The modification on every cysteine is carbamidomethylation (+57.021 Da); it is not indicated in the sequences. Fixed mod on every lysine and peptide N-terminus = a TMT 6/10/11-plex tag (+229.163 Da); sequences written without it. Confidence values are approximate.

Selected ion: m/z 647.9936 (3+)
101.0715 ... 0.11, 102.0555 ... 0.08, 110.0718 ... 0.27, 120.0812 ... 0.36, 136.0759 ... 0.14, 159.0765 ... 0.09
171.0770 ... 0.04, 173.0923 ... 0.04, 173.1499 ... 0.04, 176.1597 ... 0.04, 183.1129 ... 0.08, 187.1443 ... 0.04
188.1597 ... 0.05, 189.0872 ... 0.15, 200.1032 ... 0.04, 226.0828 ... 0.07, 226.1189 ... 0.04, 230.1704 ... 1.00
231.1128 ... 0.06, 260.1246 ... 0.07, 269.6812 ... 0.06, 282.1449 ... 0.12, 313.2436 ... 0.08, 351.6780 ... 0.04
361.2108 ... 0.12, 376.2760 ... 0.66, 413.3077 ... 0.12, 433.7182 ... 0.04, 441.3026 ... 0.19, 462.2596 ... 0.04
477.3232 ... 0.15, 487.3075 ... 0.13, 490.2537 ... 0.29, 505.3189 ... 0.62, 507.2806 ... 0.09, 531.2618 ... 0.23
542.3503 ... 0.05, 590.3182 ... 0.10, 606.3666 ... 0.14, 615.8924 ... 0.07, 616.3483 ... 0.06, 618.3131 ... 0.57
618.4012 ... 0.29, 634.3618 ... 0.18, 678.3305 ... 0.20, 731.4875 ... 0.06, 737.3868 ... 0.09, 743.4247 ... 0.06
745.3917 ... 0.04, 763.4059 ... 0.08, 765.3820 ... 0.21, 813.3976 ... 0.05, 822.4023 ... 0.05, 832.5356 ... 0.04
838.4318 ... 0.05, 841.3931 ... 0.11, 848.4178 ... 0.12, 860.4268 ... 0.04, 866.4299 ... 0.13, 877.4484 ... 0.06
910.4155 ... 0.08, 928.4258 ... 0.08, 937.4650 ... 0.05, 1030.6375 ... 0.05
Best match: MEQFTAQNEEEK
ID confidence: firm
Other contenders: none close
PTMs: only the fixed ones
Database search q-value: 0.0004
Source protein: Synaptopodin-2 (Synpo2, Q91YE8)
Protein positions: 495-506
Species: Mus musculus
Precursor neutral mass: 1940.959 Da
Residues the ladder does not order: none
Labelled peaks: imm. Q at 101.0715, imm. E at 102.0555, imm. F at 120.0812, TA internal at 173.0923, AQ internal at 200.1032, tag ion at 230.1704, b1 at 361.2108, y1 at 376.2760, a2 at 462.2596, y2-18 at 487.3075, b2 at 490.2537, y2 at 505.3189, a3 at 590.3182, y3-18 at 616.3483, b3 at 618.3131, y3 at 634.3618, a4 at 737.3868, y4-18 at 745.3917, y4 at 763.4059, b4 at 765.3820, a5 at 838.4318, b5-18 at 848.4178, y5-17 at 860.4268, b5 at 866.4299, y5 at 877.4484, b6 at 937.4650

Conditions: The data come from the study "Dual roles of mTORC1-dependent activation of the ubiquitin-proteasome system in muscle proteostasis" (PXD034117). Sample organism: Mus musculus. Conditions of this sample: material: skeletal muscle. Protease: trypsin. Spectrometer: Q Exactive HF.